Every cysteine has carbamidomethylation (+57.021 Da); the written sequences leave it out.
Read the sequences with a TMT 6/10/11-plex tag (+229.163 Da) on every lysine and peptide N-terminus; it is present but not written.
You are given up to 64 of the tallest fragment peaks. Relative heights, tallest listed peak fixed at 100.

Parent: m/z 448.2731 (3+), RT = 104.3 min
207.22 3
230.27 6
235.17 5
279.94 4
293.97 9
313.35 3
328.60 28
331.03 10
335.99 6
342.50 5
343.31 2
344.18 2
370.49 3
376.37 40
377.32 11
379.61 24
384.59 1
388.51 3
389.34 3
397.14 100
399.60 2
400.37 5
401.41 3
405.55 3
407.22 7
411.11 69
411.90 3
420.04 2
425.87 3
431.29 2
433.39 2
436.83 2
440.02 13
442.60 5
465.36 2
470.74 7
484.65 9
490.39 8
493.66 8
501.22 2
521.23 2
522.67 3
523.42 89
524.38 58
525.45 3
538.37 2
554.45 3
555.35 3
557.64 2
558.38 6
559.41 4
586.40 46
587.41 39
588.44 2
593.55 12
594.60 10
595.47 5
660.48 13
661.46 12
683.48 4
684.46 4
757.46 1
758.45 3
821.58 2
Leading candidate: IGWPHFK (almost certain)
Elemental formula: C61[13C]8H101N13[15N]2O12 | Share of listed intensity explained: 45% | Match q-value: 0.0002 | Source protein: GTPase Era, mitochondrial (ERAL1, O75616) | Observed mass: 1341.797 Da | Residues the ladder does not order: I1-G2
Ions assigned: 523.42 [y2] | 411.11 [b5^2] | 586.40 [b3] | 376.37 [y1] | 379.61 [y4^2] | 660.48 [y3] | 377.32 [y1 M+1] | 331.03 [y3^2] | 293.97 [b3^2] | 484.65 [b6^2] | 558.38 [a3] | 400.37 [b2] | 683.48 [b4]

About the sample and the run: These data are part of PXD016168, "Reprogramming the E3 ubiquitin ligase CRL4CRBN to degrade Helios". The sample was prepared from Homo sapiens. Sample details: run type: fraction series; strain: Jurkat; material: cells; health: T-cell acute lymphoblastic leukemia cell line; time: 4 hours; tmt channels: vehicle (DMSO) x3, ALV1 1 µM, ALV2 1 µM; fraction: 16. The sample was digested using trypsin. How were the spectra acquired? On Orbitrap Fusion Lumos, using CID. The fragment scans are low resolution (about ±0.5 m/z).